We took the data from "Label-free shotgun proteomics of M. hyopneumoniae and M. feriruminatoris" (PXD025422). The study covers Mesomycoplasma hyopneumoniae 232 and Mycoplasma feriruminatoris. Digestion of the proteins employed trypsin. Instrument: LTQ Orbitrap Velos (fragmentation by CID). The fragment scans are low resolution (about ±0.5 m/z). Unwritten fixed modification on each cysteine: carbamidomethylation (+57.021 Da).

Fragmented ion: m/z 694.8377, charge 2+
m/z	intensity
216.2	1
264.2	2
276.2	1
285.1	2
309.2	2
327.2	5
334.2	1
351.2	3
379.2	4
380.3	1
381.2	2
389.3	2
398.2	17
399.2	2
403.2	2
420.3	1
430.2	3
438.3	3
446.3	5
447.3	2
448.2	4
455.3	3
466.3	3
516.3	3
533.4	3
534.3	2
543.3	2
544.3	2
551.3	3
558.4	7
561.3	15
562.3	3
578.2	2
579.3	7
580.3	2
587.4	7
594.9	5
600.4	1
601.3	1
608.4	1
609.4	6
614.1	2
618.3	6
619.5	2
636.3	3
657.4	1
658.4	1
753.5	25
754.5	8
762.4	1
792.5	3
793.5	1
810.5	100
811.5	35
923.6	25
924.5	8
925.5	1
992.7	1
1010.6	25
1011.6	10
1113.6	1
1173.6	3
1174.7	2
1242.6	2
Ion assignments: 276.2 [y2], 389.3 [y3], 446.3 [y4], 609.4 [y5], 753.5 [y7], 810.5 [y8], 923.6 [y9], 1010.6 [y10], 1173.6 [y11], 587.4 [y11++], 379.2 [b4], 466.3 [b5], 579.3 [b6], 636.3 [b7], 1113.6 [b12], 1242.6 [b13], 792.5 [y8-H2O], 448.2 [b5-H2O], 561.3 [b6-H2O], 618.3 [b7-H2O], 351.2 [a4], 438.3 [a5], 551.3 [a6], 380.3 [b4 13C], 447.3 [y4 13C], 580.3 [b6 13C], 619.5 [b7-H2O 13C], 754.5 [y7 13C], 811.5 [y8 13C], 924.5 [y9 13C], 1011.6 [y10 13C], 1174.7 [y11 13C]
Suggested sequence: SGAYSIGGSYGLEK
Confidence in the match: high
Mods: none
Monoisotopic mass: 1387.6620 Da
Precursor error: -0.8 ppm
Protein: Oligopeptidase F (pepF, Q600D5)
Neutral mass: 1387.661 Da